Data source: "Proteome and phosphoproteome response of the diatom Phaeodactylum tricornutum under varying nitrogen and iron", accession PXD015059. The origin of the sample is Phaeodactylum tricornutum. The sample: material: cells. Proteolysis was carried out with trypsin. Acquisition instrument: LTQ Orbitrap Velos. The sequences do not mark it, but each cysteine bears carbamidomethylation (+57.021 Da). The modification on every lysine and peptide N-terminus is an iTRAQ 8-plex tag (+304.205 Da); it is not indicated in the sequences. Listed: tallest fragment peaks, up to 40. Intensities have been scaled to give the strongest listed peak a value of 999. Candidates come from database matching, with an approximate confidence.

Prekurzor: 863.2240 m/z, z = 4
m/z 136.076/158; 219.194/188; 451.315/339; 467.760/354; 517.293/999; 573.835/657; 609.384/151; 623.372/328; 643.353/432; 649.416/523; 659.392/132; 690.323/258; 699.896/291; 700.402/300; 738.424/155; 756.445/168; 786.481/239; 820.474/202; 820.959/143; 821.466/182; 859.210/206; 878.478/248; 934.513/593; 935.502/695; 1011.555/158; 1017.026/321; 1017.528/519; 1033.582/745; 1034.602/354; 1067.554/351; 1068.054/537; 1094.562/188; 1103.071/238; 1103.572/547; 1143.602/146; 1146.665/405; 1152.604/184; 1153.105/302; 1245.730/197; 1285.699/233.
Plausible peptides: {"SIESVNVIVATYNDELLGDVQ[Deamidated]VHPTK": "90%"}
Theoretical neutral mass: 3448.8551 Da
Matched intensity: 71%
Protein: Tr-type G domain-containing protein (PTTT1_LOCUS10886, A0A8J9X1A3)
Location: 89-114
Protein's organism: Phaeodactylum tricornutum
Interpreted peaks:
m/z 136.076/158 = imm Y; 219.194/188 = unassigned; 451.315/339 = y1; 467.760/354 = unassigned; 517.293/999 = unassigned; 573.835/657 = unassigned; 609.384/151 = unassigned; 623.372/328 = unassigned; 643.353/432 = y9++; 649.416/523 = y3; 659.392/132 = unassigned; 690.323/258 = unassigned; 699.896/291 = y10++; 700.402/300 = y10++ iso1; 738.424/155 = unassigned; 756.445/168 = y11++; 786.481/239 = y4; 820.474/202 = b5; 820.959/143 = y12++; 821.466/182 = y12++ iso1; 859.210/206 = unassigned; 878.478/248 = y13++; 934.513/593 = b6; 935.502/695 = y14++; 1011.555/158 = unassigned; 1017.026/321 = y15++; 1017.528/519 = y15++ iso1; 1033.582/745 = b7; 1034.602/354 = unassigned; 1067.554/351 = y16++; 1068.054/537 = y16++ iso1; 1094.562/188 = y17-NH3++; 1103.071/238 = y17++; 1103.572/547 = y17++ iso1; 1143.602/146 = y18-H2O++; 1146.665/405 = b8; 1152.604/184 = y18++; 1153.105/302 = y18++ iso1; 1245.730/197 = b9; 1285.699/233 = y9.